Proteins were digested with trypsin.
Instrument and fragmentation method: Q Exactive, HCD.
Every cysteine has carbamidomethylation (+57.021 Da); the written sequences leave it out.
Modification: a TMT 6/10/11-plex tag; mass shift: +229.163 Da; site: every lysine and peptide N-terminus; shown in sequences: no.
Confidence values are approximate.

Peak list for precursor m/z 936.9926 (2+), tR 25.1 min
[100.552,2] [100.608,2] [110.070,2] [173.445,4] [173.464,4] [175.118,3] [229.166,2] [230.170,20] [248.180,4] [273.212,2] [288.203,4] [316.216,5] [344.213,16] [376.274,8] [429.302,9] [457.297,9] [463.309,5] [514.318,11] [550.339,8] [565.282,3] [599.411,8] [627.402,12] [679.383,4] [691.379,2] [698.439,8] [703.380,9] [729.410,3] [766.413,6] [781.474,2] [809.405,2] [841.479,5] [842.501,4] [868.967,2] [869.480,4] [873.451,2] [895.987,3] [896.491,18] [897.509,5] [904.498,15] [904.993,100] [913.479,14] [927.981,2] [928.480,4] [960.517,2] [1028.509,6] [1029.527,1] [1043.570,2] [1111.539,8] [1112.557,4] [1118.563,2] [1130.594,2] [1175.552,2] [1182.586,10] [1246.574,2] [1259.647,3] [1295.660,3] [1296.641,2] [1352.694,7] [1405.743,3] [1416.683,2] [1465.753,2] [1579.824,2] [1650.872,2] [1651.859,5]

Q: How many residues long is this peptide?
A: Residues: 13.

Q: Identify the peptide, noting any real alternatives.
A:
* NIGIAM[Oxidation]DFSESSK: high, 99%

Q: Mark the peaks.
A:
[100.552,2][?] [100.608,2][?] [110.070,2][?] [173.445,4][?] [173.464,4][?] [175.118,3][?] [229.166,2][?] [230.170,20][intact tag] [248.180,4][?] [273.212,2][?] [288.203,4][?] [316.216,5][a1] [344.213,16][b1] [376.274,8][y1] [429.302,9][a2] [457.297,9][b2] [463.309,5][y2] [514.318,11][b3] [550.339,8][y3] [565.282,3][?] [599.411,8][a4] [627.402,12][b4] [679.383,4][y4] [691.379,2][?] [698.439,8][b5] [703.380,9][?] [729.410,3][?] [766.413,6][y5] [781.474,2][b6-CH4SO] [809.405,2][?] [841.479,5][?] [842.501,4][?] [868.967,2][?] [869.480,4][?] [873.451,2][?] [895.987,3][?] [896.491,18][?] [897.509,5][?] [904.498,15][?] [904.993,100][parent-CH4SO++] [913.479,14][y6] [927.981,2][parent-H2O++] [928.480,4][parent-NH3++] [960.517,2][?] [1028.509,6][y7] [1029.527,1][?] [1043.570,2][b8-CH4SO] [1111.539,8][y8-CH4SO] [1112.557,4][?] [1118.563,2][?] [1130.594,2][?] [1175.552,2][y8] [1182.586,10][y9-CH4SO] [1246.574,2][y9] [1259.647,3][b10-CH4SO] [1295.660,3][y10-CH4SO] [1296.641,2][?] [1352.694,7][y11-CH4SO] [1405.743,3][?] [1416.683,2][y11] [1465.753,2][?] [1579.824,2][?] [1650.872,2][?] [1651.859,5][?]